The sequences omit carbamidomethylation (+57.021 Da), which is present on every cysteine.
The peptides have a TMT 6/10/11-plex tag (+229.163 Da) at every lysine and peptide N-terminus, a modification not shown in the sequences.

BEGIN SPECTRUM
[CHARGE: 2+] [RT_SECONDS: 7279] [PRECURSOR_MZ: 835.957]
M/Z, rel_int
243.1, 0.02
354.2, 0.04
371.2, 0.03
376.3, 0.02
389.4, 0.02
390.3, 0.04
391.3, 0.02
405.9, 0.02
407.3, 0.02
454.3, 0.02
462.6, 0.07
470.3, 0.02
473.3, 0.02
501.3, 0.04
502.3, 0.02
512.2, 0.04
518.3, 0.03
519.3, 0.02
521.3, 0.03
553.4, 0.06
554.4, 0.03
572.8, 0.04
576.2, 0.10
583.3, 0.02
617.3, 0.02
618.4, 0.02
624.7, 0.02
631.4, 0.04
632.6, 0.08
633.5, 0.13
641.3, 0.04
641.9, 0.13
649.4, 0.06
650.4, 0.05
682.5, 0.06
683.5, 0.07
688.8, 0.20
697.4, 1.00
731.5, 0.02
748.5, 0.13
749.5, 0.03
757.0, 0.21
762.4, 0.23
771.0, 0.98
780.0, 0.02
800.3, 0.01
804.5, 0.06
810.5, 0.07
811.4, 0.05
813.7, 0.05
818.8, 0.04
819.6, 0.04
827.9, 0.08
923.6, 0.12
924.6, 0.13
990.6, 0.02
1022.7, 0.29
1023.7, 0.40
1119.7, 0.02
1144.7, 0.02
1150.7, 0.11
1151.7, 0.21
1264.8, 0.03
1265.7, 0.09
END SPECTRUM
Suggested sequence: SHVEQLVQNQFI, 0.99
Intensity explained: 20%; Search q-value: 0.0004; From protein: Threonine synthase-like 1 (THNSL1, Q8IYQ7); Residues: 732-743; Precursor neutral mass: 1669.899 Da; Stretches of unproven order: S1-H2, Q10-I12
Fragment annotation: 390.3 y3-17, 454.3 b2, 521.3 y4, 553.4 b3, 554.4 b3 isotope, 576.2 b8(2+), 631.4 y5-18, 649.4 y5, 682.5 b4, 731.5 y6-17, 748.5 y6, 749.5 y6 isotope, 810.5 b5, 923.6 b6, 1022.7 b7, 1150.7 b8, 1264.8 b9

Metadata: The material is from Homo sapiens. The sample: run type: fraction series; strain: Jurkat; material: cells; health: T-cell acute lymphoblastic leukemia cell line; time: 4 hours; tmt channels: vehicle (DMSO) x3, ALV1 1 µM, ALV2 1 µM; fraction: 24. The digestion used trypsin. Note that the data were acquired on Orbitrap Fusion Lumos with CID fragmentation. MS2 resolution: low (0.5 m/z tolerance).